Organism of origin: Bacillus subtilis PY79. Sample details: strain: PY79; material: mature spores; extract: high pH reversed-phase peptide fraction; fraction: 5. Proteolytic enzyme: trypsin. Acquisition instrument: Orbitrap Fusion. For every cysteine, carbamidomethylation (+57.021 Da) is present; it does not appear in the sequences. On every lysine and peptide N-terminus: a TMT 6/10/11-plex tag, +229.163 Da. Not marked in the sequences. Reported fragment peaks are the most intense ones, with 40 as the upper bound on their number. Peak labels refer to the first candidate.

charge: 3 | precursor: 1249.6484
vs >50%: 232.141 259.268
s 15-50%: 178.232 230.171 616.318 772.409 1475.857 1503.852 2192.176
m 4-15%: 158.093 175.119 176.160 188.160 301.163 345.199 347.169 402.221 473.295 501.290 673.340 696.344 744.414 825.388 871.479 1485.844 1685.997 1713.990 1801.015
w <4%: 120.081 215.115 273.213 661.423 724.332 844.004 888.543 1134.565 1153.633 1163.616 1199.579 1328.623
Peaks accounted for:
232.141,y2
616.318,b4
230.171,tag ion
2192.176,b18
1503.852,b11
1475.857,a11
772.409,b6
673.340,b5
347.169,y3
345.199,b1
871.479,b7
1485.844,b11-H2O
744.414,a6
1713.990,b13
402.221,b2
473.295,a3
175.119,y1
501.290,b3
1801.015,b14
1685.997,a13
158.093,y1-NH3
1328.623,y11
724.332,y6
215.115,y2-NH3
1199.579,y10
120.081,Imm-F
Matches:
1) DGVDGVVSSTKPLSYGGNIIENFTLTFEN(+0.98)GR selected as M+1 [leaning]
2) DGVDGVVSSTKPLSYGGN(+0.98)IIENFTLTFEN(+0.98)GR [doubtful]
The extra dalton could be deamidation or an isotope peak.
Protein's organism: Bacillus subtilis; Neutral mass: 3745.923 Da (M+1 peak)